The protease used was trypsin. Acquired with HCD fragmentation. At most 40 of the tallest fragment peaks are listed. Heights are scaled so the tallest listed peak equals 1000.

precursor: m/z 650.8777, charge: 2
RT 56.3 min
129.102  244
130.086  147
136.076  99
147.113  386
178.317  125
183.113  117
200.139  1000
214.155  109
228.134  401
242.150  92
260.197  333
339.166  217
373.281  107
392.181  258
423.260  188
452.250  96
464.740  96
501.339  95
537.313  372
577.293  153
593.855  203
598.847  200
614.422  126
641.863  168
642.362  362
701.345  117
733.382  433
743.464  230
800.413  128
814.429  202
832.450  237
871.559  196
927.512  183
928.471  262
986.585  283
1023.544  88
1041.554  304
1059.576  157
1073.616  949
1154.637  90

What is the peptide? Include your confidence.
NLSDKELQLIK
ID confidence: 0.99

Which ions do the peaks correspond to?
129.10 y1-18
130.09 y1-17
147.11 y1
200.14 a2
228.13 b2
260.20 y2
373.28 y3
464.74 b8^2
501.34 y4
537.31 y9^2
593.86 y10^2
614.42 y5
642.36 precursor-17^2
743.46 y6
800.41 b7
871.56 y7
928.47 b8
986.59 y8
1023.54 b9-18
1041.55 b9
1073.62 y9
1154.64 b10
Looks chimeric with: QLNLVGVTGTNGK/2 at m/z 650.86, with b2 242.15, y6 577.29, y8 733.38, y9 832.45, y11 1059.58